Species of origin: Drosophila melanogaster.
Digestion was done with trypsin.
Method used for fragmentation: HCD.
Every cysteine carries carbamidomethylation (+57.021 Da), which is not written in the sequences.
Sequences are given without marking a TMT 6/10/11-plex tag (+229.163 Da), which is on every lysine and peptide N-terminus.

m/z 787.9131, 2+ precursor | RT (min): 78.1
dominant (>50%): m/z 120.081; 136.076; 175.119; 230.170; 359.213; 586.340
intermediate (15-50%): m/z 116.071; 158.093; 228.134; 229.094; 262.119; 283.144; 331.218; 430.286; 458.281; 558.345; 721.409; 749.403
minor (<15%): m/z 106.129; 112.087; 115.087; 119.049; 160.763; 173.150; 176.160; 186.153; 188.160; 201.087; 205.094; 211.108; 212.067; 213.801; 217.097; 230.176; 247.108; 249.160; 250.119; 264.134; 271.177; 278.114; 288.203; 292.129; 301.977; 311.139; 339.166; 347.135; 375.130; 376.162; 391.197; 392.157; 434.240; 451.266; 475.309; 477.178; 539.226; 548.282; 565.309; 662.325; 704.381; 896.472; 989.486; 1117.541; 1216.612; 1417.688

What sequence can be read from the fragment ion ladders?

The precursor at m/z 787.9131 with charge 2+ has a neutral mass of 1573.812 Da.

y series, read from the C-terminus, starting from water plus a proton (19.018):
y1 175.119: +156.101 = R
y2 288.203: +113.084 = L/I
y3 451.266: +163.063 = Y
y4 565.309: +114.043 = N
y 989.486: +424.177 = a stretch that the mass alone does not identify
y 1117.541: +128.055 = Q
y 1216.612: +99.071 = V
The last y ion falls 358.21 short of MH+, which corresponds to E with the terminal +229.16

b ions, from the N-terminus, starting at a proton (1.007):
b1 359.213: +358.206 = E with the terminal +229.16
b2 458.281: +99.068 = V
b3 586.340: +128.059 = Q
b4 749.403: +163.063 = Y
b5 896.472: +147.069 = F

Joining the ladders at b 896.472 and y 565.309: 114.05 = N

The matching peptide is EVQYFNNYLR; 1573.809 Da is its calculated mass. The ladders do not distinguish L from I.

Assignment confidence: 0.99
Annotated peaks:
ion	m/z
Imm-R-NH3	112.087
Imm-F	120.081
Imm-Y	136.076
y(1)-NH3	158.093
y(1)	175.119
int VQ	228.134
int NN	229.094
tag ion	230.170
int NY-CO	250.119
int FN	262.119
int QY-CO	264.134
y(2)-NH3	271.177
int NY	278.114
int YF-CO	283.144
y(2)	288.203
int QY	292.129
int YF	311.139
a(1)	331.218
b(1)	359.213
int FNN	376.162
int VQY	391.197
int NNY	392.157
a(2)	430.286
y(3)-NH3	434.240
y(3)	451.266
b(2)	458.281
int YFNN	539.226
y(4)-NH3	548.282
a(3)	558.345
y(4)	565.309
b(3)	586.340
y(5)-NH3	662.325
a(4)	721.409
b(4)	749.403
b(5)	896.472
y(7)	989.486
y(8)	1117.541
y(9)	1216.612